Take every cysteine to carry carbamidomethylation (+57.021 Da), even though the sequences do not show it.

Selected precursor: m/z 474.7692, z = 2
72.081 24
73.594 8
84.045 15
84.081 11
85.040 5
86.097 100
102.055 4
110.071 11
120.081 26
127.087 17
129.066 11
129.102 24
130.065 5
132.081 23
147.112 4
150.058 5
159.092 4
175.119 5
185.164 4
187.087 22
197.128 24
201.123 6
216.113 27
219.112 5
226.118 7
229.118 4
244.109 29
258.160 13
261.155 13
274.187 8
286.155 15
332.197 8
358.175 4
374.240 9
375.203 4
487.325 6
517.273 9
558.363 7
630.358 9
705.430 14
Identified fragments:
147.112: y1
261.155: y2
374.240: y3
487.325: y4
558.363: y5
705.430: y6
244.109: b2
129.102: y1-H2O
216.113: a2
219.112: internal FA
332.197: internal FAI
84.081: K-NH3 immonium
86.097: L/I immonium
120.081: F immonium
159.092: W immonium
Ranked matches: {"GWFAIINK": 0.99}
Theoretical neutral mass: 947.5229 Da; Precursor error: +1.0 ppm; Backbone bonds with an ion: 6 of 7; Protein: Uncharacterized protein (NEMVEDRAFT_v1g198667, A7RL30); Residues: 235-242; Observed mass: 947.524 Da

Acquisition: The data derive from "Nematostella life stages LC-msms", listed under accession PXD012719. Species: Nematostella vectensis. The digesting enzyme was trypsin. MS/MS acquired on Q Exactive. The software merged each recognised isotope cluster into one peak at charge 1.